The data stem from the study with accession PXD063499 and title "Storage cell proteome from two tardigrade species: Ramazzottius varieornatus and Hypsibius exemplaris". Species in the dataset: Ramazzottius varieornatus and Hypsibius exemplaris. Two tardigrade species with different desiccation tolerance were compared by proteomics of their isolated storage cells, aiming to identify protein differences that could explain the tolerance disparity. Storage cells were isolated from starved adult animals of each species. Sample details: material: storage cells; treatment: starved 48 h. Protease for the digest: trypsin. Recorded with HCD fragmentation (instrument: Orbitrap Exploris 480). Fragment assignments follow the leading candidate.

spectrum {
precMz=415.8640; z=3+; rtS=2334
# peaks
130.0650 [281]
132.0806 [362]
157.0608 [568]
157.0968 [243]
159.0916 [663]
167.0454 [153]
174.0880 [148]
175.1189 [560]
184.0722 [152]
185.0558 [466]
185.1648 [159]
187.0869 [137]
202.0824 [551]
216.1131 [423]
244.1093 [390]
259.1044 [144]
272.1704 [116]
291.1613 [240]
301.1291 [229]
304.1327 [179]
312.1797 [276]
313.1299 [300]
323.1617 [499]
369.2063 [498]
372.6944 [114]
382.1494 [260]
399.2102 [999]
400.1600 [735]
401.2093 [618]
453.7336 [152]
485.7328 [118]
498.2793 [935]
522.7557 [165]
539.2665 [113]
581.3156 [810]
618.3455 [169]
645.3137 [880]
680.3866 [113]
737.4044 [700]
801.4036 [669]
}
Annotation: 157.0968 (int(GV)), 159.0916 (imm(W)), 174.0880 (a2), 175.1189 (y1), 184.0722 (b2-H2O), 185.0558 (b2-NH3), 202.0824 (b2), 216.1131 (int(GW-CO)), 244.1093 (int(GW)), 259.1044 (b3), 291.1613 (y5-CH4SO^2), 301.1291 (int(GWG)), 304.1327 (int(GVM[Oxidation])), 312.1797 (y2), 323.1617 (y5^2), 369.2063 (y7-CH4SO^2), 372.6944 (y6^2), 399.2102 (y3), 401.2093 (y7^2), 485.7328 (y8-NH3^2), 498.2793 (y4), 522.7557 (y9^2), 581.3156 (y5-CH4SO), 645.3137 (y5), 680.3866 (y6-CH4SO), 737.4044 (y7-CH4SO), 801.4036 (y7)
Candidate: SNGWGVM[Oxidation]VSHR, probability 99%
Modifications: oxidation on M7
Elemental formula: C52H80N18O16S
Theoretical neutral mass: 1244.5720 Da
Precursor mass error: -1.5 ppm